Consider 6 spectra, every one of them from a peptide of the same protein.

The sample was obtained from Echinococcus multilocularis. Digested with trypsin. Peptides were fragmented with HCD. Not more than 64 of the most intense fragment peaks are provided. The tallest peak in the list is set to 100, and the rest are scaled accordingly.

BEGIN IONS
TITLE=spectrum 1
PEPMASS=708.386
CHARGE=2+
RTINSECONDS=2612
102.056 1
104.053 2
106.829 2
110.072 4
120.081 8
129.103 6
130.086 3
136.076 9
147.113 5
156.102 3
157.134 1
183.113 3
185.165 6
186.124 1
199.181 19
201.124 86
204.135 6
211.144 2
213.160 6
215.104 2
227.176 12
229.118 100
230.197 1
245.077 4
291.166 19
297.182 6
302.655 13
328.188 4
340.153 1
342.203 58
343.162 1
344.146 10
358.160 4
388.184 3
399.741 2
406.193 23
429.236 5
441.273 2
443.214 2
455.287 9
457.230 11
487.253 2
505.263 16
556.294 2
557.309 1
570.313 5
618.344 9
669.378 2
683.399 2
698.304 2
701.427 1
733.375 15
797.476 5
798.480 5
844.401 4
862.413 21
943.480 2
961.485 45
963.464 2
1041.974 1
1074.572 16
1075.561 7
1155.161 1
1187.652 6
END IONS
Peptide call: DILIVEDIVDSGK
Conf.: almost certain
Other candidates: none
Peak assignments: {"y(1)": 147.113, "y(2)": 204.135, "y(3)": 291.166, "y(4)": 406.193, "y(5)": 505.263, "y(6)": 618.344, "y(7)": 733.375, "y(8)": 862.413, "y(9)": 961.485, "y(10)": 1074.572, "y(11)": 1187.652, "b(2)": 229.118, "b(3)": 342.203, "b(4)": 455.287, "b(6)": 683.399, "y(1)-H2O": 129.103, "y(1)-NH3": 130.086, "y(2)-H2O": 186.124, "y(4)-H2O": 388.184, "y(5)-H2O": 487.253, "y(8)-H2O": 844.401, "y(9)-H2O": 943.480, "a(2)": 201.124, "int. IV-CO": 185.165, "int. IL-CO": 199.181, "int. IV": 213.160, "int. VD": 215.104, "int. IL": 227.176, "int. ED": 245.077, "int. DIV": 328.188, "int. EDI-H2O": 340.153, "int. VED": 344.146, "int. EDI": 358.160, "int. DIVD": 443.214, "int. IVED": 457.230, "Imm-E": 102.056}

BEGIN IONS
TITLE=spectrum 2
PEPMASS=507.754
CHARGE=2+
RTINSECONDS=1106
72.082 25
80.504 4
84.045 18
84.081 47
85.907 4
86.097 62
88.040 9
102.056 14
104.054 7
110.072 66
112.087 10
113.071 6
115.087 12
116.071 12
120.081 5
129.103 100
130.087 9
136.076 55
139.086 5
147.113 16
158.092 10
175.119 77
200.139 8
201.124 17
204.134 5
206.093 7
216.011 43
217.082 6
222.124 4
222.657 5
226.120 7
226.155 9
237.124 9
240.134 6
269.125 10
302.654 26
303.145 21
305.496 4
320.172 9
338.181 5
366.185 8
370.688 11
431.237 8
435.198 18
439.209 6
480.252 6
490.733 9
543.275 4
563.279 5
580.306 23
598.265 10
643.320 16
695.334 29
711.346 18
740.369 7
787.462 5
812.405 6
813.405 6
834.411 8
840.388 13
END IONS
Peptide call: YRDYLER
Conf.: almost certain
Other candidates: none
Peak assignments: {"y(1)": 175.119, "y(4)": 580.306, "y(5)": 695.334, "b(2)": 320.172, "b(3)": 435.198, "b(4)": 598.265, "b(5)": 711.346, "b(6)": 840.388, "y(1)-NH3": 158.092, "y(4)-NH3": 563.279, "y(6)-NH3": 834.411, "b(2)-NH3": 303.145, "Imm-E-H2O": 84.045, "Imm-L/I": 86.097, "Imm-D": 88.040, "Imm-E": 102.056, "Imm-R-NH3": 112.087, "Imm-Y": 136.076}

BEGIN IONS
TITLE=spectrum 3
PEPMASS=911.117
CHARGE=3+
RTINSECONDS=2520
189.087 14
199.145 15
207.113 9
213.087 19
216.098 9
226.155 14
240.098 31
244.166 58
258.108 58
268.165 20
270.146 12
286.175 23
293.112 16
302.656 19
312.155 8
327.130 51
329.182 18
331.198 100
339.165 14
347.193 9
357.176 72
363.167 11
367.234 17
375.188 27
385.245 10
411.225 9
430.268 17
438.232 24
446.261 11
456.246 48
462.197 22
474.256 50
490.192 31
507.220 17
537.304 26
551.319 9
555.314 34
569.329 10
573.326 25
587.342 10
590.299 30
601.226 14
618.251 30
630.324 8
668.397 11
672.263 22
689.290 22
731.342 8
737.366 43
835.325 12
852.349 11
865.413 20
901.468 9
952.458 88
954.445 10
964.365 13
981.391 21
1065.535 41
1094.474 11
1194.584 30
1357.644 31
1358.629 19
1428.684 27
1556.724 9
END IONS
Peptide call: STSVVVIPDNYQAYEISQFC[Carbamidomethyl]VSPK
Conf.: almost certain
Other candidates: none
Peak assignments: {"y(2)": 244.166, "y(3)": 331.198, "y(4)": 430.268, "y(5)": 590.299, "y(6)": 737.366, "y(8)": 952.458, "y(9)": 1065.535, "y(10)": 1194.584, "y(11)": 1357.644, "y(12)": 1428.684, "b(2)": 189.087, "b(4)": 375.188, "b(5)": 474.256, "b(6)": 573.326, "y(2)-H2O": 226.155, "b(3)-H2O": 258.108, "b(4)-H2O": 357.176, "b(5)-H2O": 456.246, "b(6)-H2O": 555.314, "b(7)-H2O": 668.397, "a(4)": 347.193, "a(5)": 446.261, "int. VV": 199.145, "int. PD": 213.087, "int. SQ": 216.098, "int. SVV-H2O": 268.165, "int. SVV": 286.175, "int. YE": 293.112, "int. PDN": 327.130, "int. ISQ": 329.182, "int. YQA": 363.167, "int. SVVV": 385.245, "int. PDNY": 490.192, "int. PDNYQ": 618.251, "int. PDNYQA": 689.290}

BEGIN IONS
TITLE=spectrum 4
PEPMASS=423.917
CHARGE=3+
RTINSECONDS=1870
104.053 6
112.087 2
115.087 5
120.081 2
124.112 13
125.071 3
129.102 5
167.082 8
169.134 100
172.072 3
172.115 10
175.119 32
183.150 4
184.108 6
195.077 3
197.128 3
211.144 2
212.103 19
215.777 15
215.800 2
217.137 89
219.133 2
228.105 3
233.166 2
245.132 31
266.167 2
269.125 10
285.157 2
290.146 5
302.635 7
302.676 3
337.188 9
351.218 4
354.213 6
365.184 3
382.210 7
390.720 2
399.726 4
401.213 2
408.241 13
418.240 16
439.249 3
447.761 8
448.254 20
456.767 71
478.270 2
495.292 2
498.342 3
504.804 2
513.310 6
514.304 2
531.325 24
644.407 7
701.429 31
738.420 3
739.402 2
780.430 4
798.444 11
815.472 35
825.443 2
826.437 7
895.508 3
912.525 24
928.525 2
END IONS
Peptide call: LMIPNGLIKDR
Conf.: almost certain
Other candidates: none
Peak assignments: {"y(1)": 175.119, "y(2)": 290.146, "y(3)": 418.240, "y(4)": 531.325, "y(4)^2+": 266.167, "y(5)": 644.407, "y(6)": 701.429, "y(6)^2+": 351.218, "y(7)": 815.472, "y(7)^2+": 408.241, "y(8)": 912.525, "y(8)^2+": 456.767, "y(9)^2+": 513.310, "b(2)": 245.132, "y(3)-NH3": 401.213, "y(4)-NH3": 514.304, "y(7)-NH3": 798.444, "y(7)-NH3^2+": 399.726, "y(8)-NH3": 895.508, "y(8)-H2O^2+": 447.761, "y(8)-NH3^2+": 448.254, "a(2)": 217.137, "int. NG": 172.072, "int. IP-CO": 183.150, "int. PN-CO": 184.108, "int. IP": 211.144, "int. PN": 212.103, "int. PNG": 269.125, "int. NGL": 285.157, "int. IPNG": 382.210, "int. PNGLI": 495.292, "Imm-M": 104.053, "Imm-R-NH3": 112.087}

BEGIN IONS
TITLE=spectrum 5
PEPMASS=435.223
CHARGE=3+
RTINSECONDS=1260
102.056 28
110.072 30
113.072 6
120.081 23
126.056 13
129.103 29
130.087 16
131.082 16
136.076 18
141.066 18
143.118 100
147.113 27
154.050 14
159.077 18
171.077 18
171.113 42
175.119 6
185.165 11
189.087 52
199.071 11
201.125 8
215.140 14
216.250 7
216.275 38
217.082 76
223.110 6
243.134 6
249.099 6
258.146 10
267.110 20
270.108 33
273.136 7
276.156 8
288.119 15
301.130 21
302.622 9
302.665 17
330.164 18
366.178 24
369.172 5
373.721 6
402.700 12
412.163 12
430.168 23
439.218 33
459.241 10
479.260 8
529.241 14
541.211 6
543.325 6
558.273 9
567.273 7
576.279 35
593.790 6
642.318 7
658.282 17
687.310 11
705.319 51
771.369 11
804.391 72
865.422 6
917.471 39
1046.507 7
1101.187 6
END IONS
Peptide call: VASEIVEHYEK
Conf.: almost certain
Other candidates: none
Peak assignments: {"y(1)": 147.113, "y(2)": 276.156, "y(3)": 439.218, "y(4)": 576.279, "y(5)": 705.319, "y(6)": 804.391, "y(6)^2+": 402.700, "y(7)": 917.471, "y(7)^2+": 459.241, "y(8)": 1046.507, "y(9)^2+": 567.273, "b(2)": 171.113, "b(3)": 258.146, "y(1)-H2O": 129.103, "y(1)-NH3": 130.087, "y(4)-H2O": 558.273, "y(5)-H2O": 687.310, "y(10)-H2O^2+": 593.790, "b(4)-H2O": 369.172, "a(2)": 143.118, "int. AS-CO": 131.082, "int. AS-H2O": 141.066, "int. AS": 159.077, "int. SE-CO": 189.087, "int. SE-H2O": 199.071, "int. EI-CO": 215.140, "int. SE": 217.082, "int. EI": 243.134, "int. EH-H2O": 249.099, "int. EH": 267.110, "int. ASE-H2O": 270.108, "int. HY-CO": 273.136, "int. ASE": 288.119, "int. HY": 301.130, "int. SEI": 330.164, "int. VEH": 366.178, "int. IVEH": 479.260, "int. VEHY": 529.241, "Imm-E": 102.056, "Imm-H": 110.072, "Imm-Y": 136.076}

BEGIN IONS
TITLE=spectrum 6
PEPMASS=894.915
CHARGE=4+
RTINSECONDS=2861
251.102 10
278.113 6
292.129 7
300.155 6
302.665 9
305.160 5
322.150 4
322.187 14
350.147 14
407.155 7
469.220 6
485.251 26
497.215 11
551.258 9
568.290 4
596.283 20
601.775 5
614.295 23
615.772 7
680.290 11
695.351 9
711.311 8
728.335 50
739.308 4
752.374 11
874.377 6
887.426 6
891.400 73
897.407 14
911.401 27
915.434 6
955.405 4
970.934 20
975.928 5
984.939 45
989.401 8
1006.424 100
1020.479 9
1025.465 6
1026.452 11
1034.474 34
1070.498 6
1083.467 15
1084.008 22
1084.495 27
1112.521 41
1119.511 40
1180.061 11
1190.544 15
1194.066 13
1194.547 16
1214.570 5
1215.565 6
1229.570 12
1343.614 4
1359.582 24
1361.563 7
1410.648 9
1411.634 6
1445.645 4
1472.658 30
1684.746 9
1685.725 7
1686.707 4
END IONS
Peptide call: SSGYRPC[Carbamidomethyl]FAGFEIPDHFVVGYALDYNEYFR
Conf.: almost certain
Other candidates: none
Peak assignments: {"y(2)": 322.187, "y(3)": 485.251, "y(4)": 614.295, "y(5)": 728.335, "y(6)": 891.400, "y(7)": 1006.424, "y(8)": 1119.511, "y(9)": 1190.544, "y(11)": 1410.648, "b(5)": 551.258, "b(8)": 955.405, "b(9)": 1026.452, "b(10)": 1083.467, "b(11)^2+": 615.772, "b(12)": 1359.582, "b(12)^2+": 680.290, "b(13)": 1472.658, "b(15)": 1684.746, "b(16)^2+": 911.401, "b(17)^2+": 984.939, "b(18)^2+": 1034.474, "b(19)^2+": 1084.008, "b(20)^2+": 1112.521, "b(21)^2+": 1194.066, "b(22)^2+": 1229.570, "b(24)^2+": 1343.614, "y(2)-NH3": 305.160, "y(4)-H2O": 596.283, "y(5)-NH3": 711.311, "y(6)-NH3": 874.377, "y(7)-NH3": 989.401, "b(17)-H2O^2+": 975.928, "b(18)-H2O^2+": 1025.465, "int. YN": 278.113, "int. GYA": 292.129, "int. ALD": 300.155, "int. PDH": 350.147, "int. YNE": 407.155, "int. PDHF": 497.215, "int. PDHFVV": 695.351}

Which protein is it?
Hypoxanthine phosphoribosyltransferase (EmuJ_000758800, A0A068YCV1).

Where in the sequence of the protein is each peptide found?
STSVVVIPDNYQAYEISQFCVSPK (50-73), YRDYLER (74-80), LMIPNGLIKDR (81-91), VASEIVEHYEK (95-105), DILIVEDIVDSGK (178-190), SSGYRPCFAGFEIPDHFVVGYALDYNEYFR (220-249).

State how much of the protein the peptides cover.
Covered residues: 96/283 (34%).